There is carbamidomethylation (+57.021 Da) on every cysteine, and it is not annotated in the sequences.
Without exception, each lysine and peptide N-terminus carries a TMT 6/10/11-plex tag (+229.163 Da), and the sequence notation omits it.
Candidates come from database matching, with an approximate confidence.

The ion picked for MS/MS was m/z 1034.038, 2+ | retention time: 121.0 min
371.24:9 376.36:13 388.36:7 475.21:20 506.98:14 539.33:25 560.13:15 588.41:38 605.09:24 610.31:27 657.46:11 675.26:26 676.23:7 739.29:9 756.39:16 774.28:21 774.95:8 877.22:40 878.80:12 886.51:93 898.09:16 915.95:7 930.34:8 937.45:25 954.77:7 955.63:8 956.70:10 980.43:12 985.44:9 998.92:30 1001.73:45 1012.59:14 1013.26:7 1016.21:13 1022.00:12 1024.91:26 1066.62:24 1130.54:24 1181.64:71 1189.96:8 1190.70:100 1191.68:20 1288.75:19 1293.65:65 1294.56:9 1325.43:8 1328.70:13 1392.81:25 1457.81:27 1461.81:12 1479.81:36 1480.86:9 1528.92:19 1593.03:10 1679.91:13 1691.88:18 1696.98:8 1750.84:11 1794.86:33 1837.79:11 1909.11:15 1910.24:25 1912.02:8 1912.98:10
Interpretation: SASLSVYEDFEAYK
Estimated confidence: 99%
Alternatives: none close
Modifications: only the fixed ones | Elemental formula: C89[13C]8H145N17[15N]2O30 | Share of listed intensity explained: 59% | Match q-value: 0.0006 | Protein: Cathepsin B (PAPYR_4682, A0ABQ8UM78) | Protein's organism: Paratrimastix pyriformis | Neutral mass: 2066.061 Da | Specificity: one end was not made by the enzyme | Order taken from the database: none
Fragment matches: {"886.51": "y5", "1181.64": "b9", "1293.65": "y8", "1001.73": "y6", "588.41": "b4", "1479.81": "y10", "1457.81": "b11", "610.31": "y3", "1024.91": "p-H2O++", "675.26": "b5", "937.45": "b7", "1392.81": "y9", "539.33": "y2", "1066.62": "b8", "1130.54": "y7", "774.28": "b6", "475.21": "b3", "1528.92": "b12", "1691.88": "b13", "756.39": "b6-H2O", "1679.91": "y12", "376.36": "y1", "1328.70": "b10", "1461.81": "y10-H2O", "657.46": "b5-H2O", "1750.84": "y13", "1593.03": "y11", "1294.56": "y8 isotope", "739.29": "y4", "1480.86": "y10 isotope", "676.23": "b5 isotope", "388.36": "b2"}

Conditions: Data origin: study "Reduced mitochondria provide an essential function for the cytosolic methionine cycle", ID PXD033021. The biological source of the sample is Paratrimastix pyriformis. Conditions of this sample: material: cells; tmt channels: differential centrifugation subcellular fractions (LOPIT). Cleaved with trypsin. MS instrument: Orbitrap Fusion | fragmentation: CID. Low-resolution MS/MS; allow 0.5 m/z on fragment masses.